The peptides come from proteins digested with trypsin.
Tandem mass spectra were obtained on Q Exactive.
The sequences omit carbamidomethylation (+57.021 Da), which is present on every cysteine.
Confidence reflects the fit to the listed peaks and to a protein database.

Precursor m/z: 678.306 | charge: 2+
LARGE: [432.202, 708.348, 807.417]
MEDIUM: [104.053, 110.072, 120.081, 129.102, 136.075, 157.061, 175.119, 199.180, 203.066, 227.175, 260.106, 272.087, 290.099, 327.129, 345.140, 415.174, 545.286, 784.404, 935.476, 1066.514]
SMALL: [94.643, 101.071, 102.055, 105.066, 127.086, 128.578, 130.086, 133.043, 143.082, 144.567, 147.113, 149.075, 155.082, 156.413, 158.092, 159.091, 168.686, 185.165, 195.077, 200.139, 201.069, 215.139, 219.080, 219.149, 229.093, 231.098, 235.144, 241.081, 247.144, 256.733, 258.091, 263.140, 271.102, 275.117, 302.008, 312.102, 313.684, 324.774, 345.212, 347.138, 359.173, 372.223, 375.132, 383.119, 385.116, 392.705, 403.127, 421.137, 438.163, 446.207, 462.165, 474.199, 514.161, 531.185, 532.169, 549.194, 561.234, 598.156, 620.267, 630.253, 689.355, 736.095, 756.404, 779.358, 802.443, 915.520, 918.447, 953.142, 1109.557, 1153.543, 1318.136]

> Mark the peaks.
| m/z | ion |
|---|---|
| 101.071 | imm. Q |
| 104.053 | imm. M |
| 133.043 | imm. C(cam) |
| 136.075 | imm. Y |
| 158.092 | y1-17 |
| 175.119 | y1 |
| 201.069 | internal SM-18 |
| 203.066 | b2 |
| 219.080 | internal SM |
| 235.144 | internal VY-28 |
| 258.091 | internal PC |
| 260.106 | internal MQ |
| 263.140 | internal VY |
| 272.087 | b3-18 |
| 290.099 | b3 |
| 347.138 | internal SMQ |
| 359.173 | internal MQV |
| 403.127 | b4-18 |
| 415.174 | y3-17 |
| 421.137 | b4 |
| 432.202 | y3 |
| 446.207 | internal SMQV |
| 462.165 | internal N[+0.9840]SMQ |
| 531.185 | b5-18 |
| 532.169 | b5-17 |
| 545.286 | y4 |
| 549.194 | b5 |
| 630.253 | b6-18 |
| 708.348 | y5 |
| 807.417 | y6 |
| 918.447 | y7-17 |
| 935.476 | y7 |
| 1066.514 | y8 |
| 1153.543 | y9 |

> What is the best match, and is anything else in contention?
SN[+0.9840]SMQVYIPCR, probability 99%

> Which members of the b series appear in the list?
b2, b3, b4 and b5.

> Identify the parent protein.
1,4-alpha-glucan branching enzyme (gbe1b, A0A8C4IFB1), residues 665 to 675.

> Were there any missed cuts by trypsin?
No.

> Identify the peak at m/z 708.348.
What appears at m/z 708.348 is y5, namely the last 5 residues (YIPCR), charge 1+.